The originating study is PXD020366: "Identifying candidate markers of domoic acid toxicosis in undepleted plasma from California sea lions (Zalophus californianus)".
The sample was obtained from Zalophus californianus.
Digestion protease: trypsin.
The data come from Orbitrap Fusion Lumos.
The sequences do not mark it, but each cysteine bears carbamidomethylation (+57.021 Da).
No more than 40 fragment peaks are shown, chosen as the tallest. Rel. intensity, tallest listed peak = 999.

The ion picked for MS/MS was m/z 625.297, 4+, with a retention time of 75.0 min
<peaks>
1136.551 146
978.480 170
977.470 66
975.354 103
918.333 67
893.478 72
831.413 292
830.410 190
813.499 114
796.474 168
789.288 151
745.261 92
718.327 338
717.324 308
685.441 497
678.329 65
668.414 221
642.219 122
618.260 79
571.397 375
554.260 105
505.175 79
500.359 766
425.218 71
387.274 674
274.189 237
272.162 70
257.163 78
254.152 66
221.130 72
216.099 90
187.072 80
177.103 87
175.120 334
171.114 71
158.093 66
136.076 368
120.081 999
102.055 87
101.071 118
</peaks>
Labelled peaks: y1 (175.120), y2 (274.189), y3 (387.274), y4 (500.359), y5 (571.397), y6 (685.441), y7 (813.499), b2 (216.099), b5 (642.219), b6 (789.288), b7 (918.333), y1-NH3 (158.093), y2-NH3 (257.163), y6-NH3 (668.414), y7-NH3 (796.474), int LG (171.114), int GE (187.072), int TLG-H2O (254.152), int TLG (272.162), Imm-Q (101.071), Imm-E (102.055), Imm-F (120.081), Imm-Y (136.076)
Peptide: TNCELFETLGEYGFQNALLVR, carrying an aluminium ion in place of three protons (+23.958 Da) at an undetermined site [very likely, 90%]
Source protein: Albumin (ALB, A0A6J2DJK1) | Position in protein: 414-434 | Taxon: Zalophus californianus